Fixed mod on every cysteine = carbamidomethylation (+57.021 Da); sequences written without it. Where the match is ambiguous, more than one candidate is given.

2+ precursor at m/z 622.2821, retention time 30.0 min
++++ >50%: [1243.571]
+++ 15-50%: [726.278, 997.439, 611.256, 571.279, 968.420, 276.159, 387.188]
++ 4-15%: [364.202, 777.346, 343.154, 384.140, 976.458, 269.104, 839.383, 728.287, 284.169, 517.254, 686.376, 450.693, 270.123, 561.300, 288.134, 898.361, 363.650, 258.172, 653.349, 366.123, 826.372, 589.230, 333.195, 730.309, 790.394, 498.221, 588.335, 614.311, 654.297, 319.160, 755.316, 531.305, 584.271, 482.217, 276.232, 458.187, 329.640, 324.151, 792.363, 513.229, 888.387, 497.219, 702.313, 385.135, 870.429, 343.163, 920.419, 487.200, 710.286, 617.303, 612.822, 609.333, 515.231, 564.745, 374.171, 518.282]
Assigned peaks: 276.16 is y2 | 518.28 is y4 | 269.10 is b2 | 384.14 is b3 | 497.22 is b4 | 611.26 is b5 | 726.28 is b6 | 363.65 is b6++ | 839.38 is b7 | 968.42 is b8 | 387.19 is y3-H2O | 366.12 is b3-H2O | 1243.57 is parent | 343.16 is internal DLN | 458.19 is internal DLND
Interpretation: HMDLNDLEEK
Confidence in the match: confident
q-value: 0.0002 | Observed mass: 1242.550 Da

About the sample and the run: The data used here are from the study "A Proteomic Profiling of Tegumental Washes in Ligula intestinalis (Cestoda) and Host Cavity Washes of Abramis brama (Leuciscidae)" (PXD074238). Experimental condition: extract: PBS wash with protease inhibitors. Proteolytic enzyme: trypsin. Acquisition instrument: timsTOF Pro.